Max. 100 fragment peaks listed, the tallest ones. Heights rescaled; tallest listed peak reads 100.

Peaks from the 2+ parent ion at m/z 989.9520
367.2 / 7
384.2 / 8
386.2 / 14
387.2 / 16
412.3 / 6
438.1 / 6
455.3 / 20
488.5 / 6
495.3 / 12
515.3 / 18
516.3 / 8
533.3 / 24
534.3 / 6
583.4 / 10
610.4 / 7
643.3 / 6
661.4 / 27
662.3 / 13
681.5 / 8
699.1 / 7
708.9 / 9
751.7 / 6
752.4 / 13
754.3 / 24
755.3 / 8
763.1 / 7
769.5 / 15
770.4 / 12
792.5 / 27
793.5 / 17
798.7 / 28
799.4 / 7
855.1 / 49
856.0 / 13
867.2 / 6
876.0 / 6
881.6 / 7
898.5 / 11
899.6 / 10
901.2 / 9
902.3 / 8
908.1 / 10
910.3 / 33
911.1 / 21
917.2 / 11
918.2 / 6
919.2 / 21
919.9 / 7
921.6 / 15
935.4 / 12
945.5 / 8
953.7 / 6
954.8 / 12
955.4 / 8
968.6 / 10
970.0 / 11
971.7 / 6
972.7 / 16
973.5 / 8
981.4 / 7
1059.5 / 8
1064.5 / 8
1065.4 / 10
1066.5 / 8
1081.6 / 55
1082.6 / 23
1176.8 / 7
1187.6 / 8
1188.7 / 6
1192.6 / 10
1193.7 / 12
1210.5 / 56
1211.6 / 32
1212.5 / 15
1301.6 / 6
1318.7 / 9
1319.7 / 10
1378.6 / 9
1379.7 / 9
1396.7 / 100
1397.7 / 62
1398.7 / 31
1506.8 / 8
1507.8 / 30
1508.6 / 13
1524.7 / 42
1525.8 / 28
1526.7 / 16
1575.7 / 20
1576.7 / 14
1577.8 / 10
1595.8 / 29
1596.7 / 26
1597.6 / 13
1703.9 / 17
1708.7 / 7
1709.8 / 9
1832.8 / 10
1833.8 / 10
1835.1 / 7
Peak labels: 533.3: y4 | 661.4: y5 | 792.5: y6 | 1081.6: y8 | 1210.5: y9 | 1396.7: y10 | 1524.7: y11 | 763.1: y11(2+) | 1595.8: y12 | 798.7: y12(2+) | 1708.7: y13 | 855.1: y13(2+) | 919.2: y14(2+) | 954.8: y15(2+) | 384.2: b4 | 455.3: b5 | 583.4: b6 | 769.5: b7 | 898.5: b8 | 1187.6: b10 | 1318.7: b11 | 1575.7: b13 | 1703.9: b14 | 1832.8: b15 | 917.2: b15(2+) | 387.2: y3-NH3 | 515.3: y4-H2O | 643.3: y5-H2O | 1064.5: y8-NH3 | 1192.6: y9-H2O | 1378.6: y10-H2O | 367.2: b4-NH3 | 752.4: b7-NH3 | 881.6: b8-NH3 | 1301.6: b11-NH3 | 534.3: y4 13C | 662.3: y5 13C | 793.5: y6 13C | 1082.6: y8 13C | 1188.7: b10 13C | 1211.6: y9 13C | 1379.7: y10-H2O 13C | 1397.7: y10 13C | 1525.8: y11 13C | 1576.7: b13 13C | 1596.7: y12 13C | 1709.8: y13 13C | 1833.8: b15 13C
Best match: AAQLAQWEC[+57.0215]EMKEQEK
Conf.: confident, 99%
Mods: carbamidomethylation on C9 | Precursor error: -1.5 ppm | Explained intensity: 63% | Bonds covered: 14 of 15 | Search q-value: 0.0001 | Protein match: Uncharacterized protein (Tb09.211.3000, Q38DK6) | Precursor neutral mass: 1977.889 Da | Residues the ladder does not order: C9-E10

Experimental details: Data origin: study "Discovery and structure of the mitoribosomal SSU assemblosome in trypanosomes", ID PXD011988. The sample material stems from Trypanosoma brucei brucei TREU927. Recorded for this sample: strain: TREU927; material: affinity-purified mitoribosomal small subunit assembly intermediate. The protein sample was treated with trypsin for digestion. Instrument for these spectra: LTQ Orbitrap Elite. The fragment scans are low resolution (about ±0.5 m/z).